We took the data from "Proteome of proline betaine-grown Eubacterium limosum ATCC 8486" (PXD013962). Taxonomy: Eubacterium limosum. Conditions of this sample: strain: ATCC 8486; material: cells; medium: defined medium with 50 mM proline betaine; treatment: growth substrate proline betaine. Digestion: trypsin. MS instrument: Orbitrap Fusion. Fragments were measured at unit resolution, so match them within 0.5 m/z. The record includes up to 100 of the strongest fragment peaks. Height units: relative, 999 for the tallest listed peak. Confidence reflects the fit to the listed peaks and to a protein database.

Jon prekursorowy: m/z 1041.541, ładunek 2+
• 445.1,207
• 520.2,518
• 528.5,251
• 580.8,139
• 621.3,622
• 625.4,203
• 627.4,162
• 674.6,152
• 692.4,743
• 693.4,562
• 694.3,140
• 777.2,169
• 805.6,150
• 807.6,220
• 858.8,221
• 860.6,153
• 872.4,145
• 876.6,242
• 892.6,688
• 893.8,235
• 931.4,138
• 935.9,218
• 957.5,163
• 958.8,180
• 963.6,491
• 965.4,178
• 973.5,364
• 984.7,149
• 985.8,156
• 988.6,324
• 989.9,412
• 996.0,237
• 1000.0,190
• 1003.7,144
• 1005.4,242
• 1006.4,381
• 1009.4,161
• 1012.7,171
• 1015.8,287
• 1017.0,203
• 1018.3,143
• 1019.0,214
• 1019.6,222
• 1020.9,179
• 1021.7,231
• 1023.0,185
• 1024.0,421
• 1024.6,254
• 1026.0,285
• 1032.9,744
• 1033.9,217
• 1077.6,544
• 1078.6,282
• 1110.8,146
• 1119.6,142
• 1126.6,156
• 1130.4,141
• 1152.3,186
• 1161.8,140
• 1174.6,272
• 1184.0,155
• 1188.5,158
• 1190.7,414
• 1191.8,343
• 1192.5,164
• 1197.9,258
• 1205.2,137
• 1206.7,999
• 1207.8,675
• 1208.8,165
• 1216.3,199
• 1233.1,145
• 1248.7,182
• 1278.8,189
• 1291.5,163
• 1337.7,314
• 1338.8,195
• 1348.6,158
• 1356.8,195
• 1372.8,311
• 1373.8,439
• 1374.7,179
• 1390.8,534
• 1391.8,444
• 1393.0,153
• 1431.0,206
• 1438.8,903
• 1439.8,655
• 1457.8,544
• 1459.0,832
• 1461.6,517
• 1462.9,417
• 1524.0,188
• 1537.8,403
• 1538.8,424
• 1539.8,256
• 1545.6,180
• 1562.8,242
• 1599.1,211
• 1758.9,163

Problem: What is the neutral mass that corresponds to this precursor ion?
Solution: Result 2081.067 Da; calc: (m/z − 1.00728) × 2.

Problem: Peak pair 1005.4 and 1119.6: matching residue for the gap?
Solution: The two peaks differ by 114.2; this matches asparagine (N), residue mass 114.0.

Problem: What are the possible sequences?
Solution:
  LVANFVTMENASLATTLMR | 0.99

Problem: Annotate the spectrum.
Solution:
520.2,y4
621.3,y5
627.4,b6-NH3
692.4,y6
805.6,y7
876.6,b8
892.6,y8
893.8,y8+i
963.6,y9
1005.4,b9
1032.9,precursor-H2O^2
1077.6,y10
1078.6,y10+i
1119.6,b10
1190.7,b11
1191.8,b11+i
1206.7,y11
1207.8,y11+i
1337.7,y12
1338.8,y12+i
1390.8,b13
1391.8,b13+i
1438.8,y13
1439.8,y13+i
1537.8,y14
1538.8,y14+i
1562.8,b15
1758.9,b17-H2O